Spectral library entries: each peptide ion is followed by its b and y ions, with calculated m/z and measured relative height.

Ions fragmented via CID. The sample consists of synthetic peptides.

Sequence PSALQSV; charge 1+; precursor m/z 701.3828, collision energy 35
256.129 170 b3
333.177 130 y3
369.213 340 b4
446.261 70 y4
497.272 999 b5
517.298 60 y5
584.304 440 b6
604.330 20 y6

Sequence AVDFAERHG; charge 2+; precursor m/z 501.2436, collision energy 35
171.113 90 b2
213.098 60 y2
285.143 50 y5^2
286.140 220 b3
358.677 340 y6^2
369.199 230 y3
395.198 20 b7^2
416.191 639 y7^2
433.208 80 b4
463.728 999 b8^2
465.725 180 y8^2
569.279 360 y5
633.288 40 b6
716.347 320 y6
789.389 160 b7
831.374 569 y7

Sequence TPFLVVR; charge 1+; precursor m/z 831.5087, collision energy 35
274.187 110 y2
346.176 270 b3
373.256 250 y3
459.260 909 b4
486.340 460 y4
558.329 999 b5
633.408 559 y5
657.397 440 b6
730.461 460 y6

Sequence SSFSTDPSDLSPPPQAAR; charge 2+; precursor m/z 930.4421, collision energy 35
409.172 10 b4
542.305 30 y5
618.323 10 y12^2
625.246 90 b6
639.357 80 y6
675.836 10 y13^2
736.410 999 y7
809.331 190 b8
823.442 260 y8
886.926 20 y17^2
936.526 50 y9
1037.442 160 b10
1051.553 30 y10
1124.474 549 b11
1138.585 20 y11
1221.527 30 b12
1235.638 360 y12
1350.665 60 y13
1451.713 20 y14
1543.691 10 b15
1614.728 20 b16
1685.765 30 b17

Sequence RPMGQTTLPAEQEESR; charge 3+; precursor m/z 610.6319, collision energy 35
262.151 40 y2
386.692 100 b7^2
389.172 10 y6^2
391.194 40 y3
442.223 10 b4
443.234 849 b8^2
473.217 999 y8^2
491.761 80 b9^2
520.236 70 y4
527.279 80 b10^2
529.759 110 y9^2
570.282 20 b5
580.283 20 y10^2
591.800 180 b11^2
630.807 10 y11^2
648.295 80 y5
655.830 80 b12^2
671.329 10 b6
720.351 80 b13^2
772.377 120 b7
777.337 60 y6
784.872 110 b14^2
828.388 40 b15^2
848.374 40 y7
885.461 529 b8
945.427 919 y8
1058.511 20 y9

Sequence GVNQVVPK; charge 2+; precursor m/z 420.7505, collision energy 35
147.113 123 y1
157.097 148 b2
244.166 999 y2
271.140 25 b3
343.234 691 y3
392.240 49 y7^2
399.199 86 b4
442.302 99 y4
498.267 185 b5
570.361 74 y5
597.336 913 b6
684.404 654 y6
694.388 123 b7

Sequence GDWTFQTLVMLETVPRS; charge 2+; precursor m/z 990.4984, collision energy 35
359.204 70 y3
458.272 30 y4
559.320 30 y5
607.251 20 b5
623.347 30 y11^2
687.376 10 y12^2
688.362 100 y6
735.310 20 b6
801.446 90 y7
836.357 30 b7
904.474 50 y15^2
932.487 150 y8
937.977 110 b16^2
949.441 70 b8
961.988 999 y16^2
1031.555 60 y9
1048.510 40 b9
1144.639 20 y10
1179.550 20 b10
1245.687 10 y11
1292.634 30 b11
1373.746 30 y12
1421.677 30 b12
1522.725 20 b13
1621.793 30 b14

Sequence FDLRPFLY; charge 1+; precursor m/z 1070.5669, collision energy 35
532.288 20 b4
539.286 20 y4
808.472 999 y6
889.493 30 b7

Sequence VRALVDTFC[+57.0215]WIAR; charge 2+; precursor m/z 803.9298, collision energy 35
246.156 10 y2
256.177 30 b2
327.214 20 b3
440.298 30 b4
539.366 70 b5
545.319 60 y4
624.813 10 b10^2
640.826 10 y10^2
654.393 989 b6
676.345 70 y11^2
705.350 40 y5
716.874 20 b12^2
754.396 60 y12^2
755.441 60 b7
852.419 50 y6
902.509 60 b8
953.466 999 y7
1062.540 50 b9
1068.493 170 y8
1167.562 100 y9
1248.619 50 b10
1280.646 70 y10
1351.683 160 y11
1361.703 40 b11
1432.741 80 b12

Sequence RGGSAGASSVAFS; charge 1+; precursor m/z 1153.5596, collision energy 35
358.183 20 b4
486.242 20 b6
557.279 40 b7
644.311 30 b8
731.343 60 b9
830.411 70 b10
883.416 20 y10
901.449 190 b11
997.458 30 y12
1048.517 999 b12